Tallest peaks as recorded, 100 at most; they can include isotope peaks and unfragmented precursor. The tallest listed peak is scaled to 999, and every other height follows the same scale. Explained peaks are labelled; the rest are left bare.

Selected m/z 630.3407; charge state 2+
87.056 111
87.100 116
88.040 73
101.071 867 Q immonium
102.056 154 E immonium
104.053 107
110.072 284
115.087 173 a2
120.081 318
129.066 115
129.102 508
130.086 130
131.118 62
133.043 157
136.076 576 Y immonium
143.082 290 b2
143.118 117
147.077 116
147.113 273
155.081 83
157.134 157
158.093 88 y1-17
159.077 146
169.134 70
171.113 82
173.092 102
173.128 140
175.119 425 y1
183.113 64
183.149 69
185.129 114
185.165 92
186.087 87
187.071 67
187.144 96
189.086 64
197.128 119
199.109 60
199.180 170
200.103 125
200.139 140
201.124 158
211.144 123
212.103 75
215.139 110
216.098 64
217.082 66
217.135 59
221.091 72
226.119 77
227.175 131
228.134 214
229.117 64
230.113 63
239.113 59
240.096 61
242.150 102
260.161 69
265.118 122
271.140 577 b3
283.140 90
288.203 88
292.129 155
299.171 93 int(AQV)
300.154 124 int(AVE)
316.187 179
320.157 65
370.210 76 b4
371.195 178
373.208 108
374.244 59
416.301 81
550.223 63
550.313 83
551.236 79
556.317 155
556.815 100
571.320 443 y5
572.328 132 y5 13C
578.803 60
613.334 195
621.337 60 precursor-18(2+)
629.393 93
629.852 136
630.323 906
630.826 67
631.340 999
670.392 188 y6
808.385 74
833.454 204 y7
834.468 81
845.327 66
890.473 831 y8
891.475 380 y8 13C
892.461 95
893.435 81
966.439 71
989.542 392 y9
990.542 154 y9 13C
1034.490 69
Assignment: AAQVGYVPAVER
Certainty: 99%
Molecular formula: C56H90N16O17
Calculated monoisotopic mass: 1258.6670 Da
Mass error: -0.1 ppm
Matched intensity: 37%
Bond coverage: 7 of 11
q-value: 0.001
Protein: Ankyrin repeat protein 1 (GL50803_0017585, A8B4Q4)
Location: 103-114
Species: Giardia intestinalis
Neutral mass: 1258.667 Da
Termini: one end was not made by the enzyme
Order taken from the database: P8-E11

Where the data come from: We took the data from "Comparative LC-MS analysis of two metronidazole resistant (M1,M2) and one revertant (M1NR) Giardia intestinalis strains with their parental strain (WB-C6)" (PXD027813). This one is from Giardia lamblia ATCC 50803. The peptides result from digestion with trypsin. Instrument: Q Exactive Plus; fragmentation: HCD.